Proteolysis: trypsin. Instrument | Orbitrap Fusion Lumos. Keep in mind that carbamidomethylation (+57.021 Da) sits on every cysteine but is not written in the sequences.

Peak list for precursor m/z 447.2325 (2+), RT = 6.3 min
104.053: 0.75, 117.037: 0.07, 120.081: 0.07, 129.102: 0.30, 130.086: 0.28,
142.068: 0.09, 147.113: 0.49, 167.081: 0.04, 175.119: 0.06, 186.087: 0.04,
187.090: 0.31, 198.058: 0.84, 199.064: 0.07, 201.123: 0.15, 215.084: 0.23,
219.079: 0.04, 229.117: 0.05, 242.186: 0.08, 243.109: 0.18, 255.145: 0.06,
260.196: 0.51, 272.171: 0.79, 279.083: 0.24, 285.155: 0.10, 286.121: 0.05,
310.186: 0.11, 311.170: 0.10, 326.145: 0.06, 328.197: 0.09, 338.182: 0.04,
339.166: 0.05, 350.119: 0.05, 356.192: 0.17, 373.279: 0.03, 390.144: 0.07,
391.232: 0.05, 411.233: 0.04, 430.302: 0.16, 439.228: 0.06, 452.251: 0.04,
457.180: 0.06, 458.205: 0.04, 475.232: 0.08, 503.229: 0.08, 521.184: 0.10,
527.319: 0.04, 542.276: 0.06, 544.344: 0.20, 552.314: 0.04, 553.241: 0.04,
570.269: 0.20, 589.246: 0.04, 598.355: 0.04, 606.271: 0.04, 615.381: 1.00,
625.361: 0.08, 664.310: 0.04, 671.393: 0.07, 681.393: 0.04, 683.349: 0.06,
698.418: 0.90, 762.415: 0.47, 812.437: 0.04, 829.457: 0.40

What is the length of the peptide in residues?
The peptide is 8 residues long.

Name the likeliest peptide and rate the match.
MM[+15.9949]ANGILK
Estimated probability: 90%
Alternatives: M[+15.9949]MANGILK [5%]
Positional isomers that this scan does not fully resolve.

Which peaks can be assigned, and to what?
immonium M at 104.053, y(1)-18 at 129.102, y(1)-17 at 130.086, y(1) at 147.113, b(2)-64 at 215.084, y(2)-18 at 242.186, internal-ANG at 243.109, y(2) at 260.196, b(2) at 279.083, internal-NGI at 285.155, b(3)-64 at 286.121, b(3) at 350.119, internal-ANGI at 356.192, y(3) at 373.279, internal-M[+15.9949]ANG at 390.144, y(4) at 430.302, b(5) at 521.184, y(5)-17 at 527.319, y(5) at 544.344, b(6)-64 at 570.269, y(6)-17 at 598.355, y(6) at 615.381, b(7)-64 at 683.349, y(7)-64 at 698.418, y(7) at 762.415

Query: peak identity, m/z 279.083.
The peak at m/z 279.083 comes from b(2), that is, the first 2 residues (MM), charge 1+.

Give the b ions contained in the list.
b2, b3 and b5.

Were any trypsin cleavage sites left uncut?
There are none.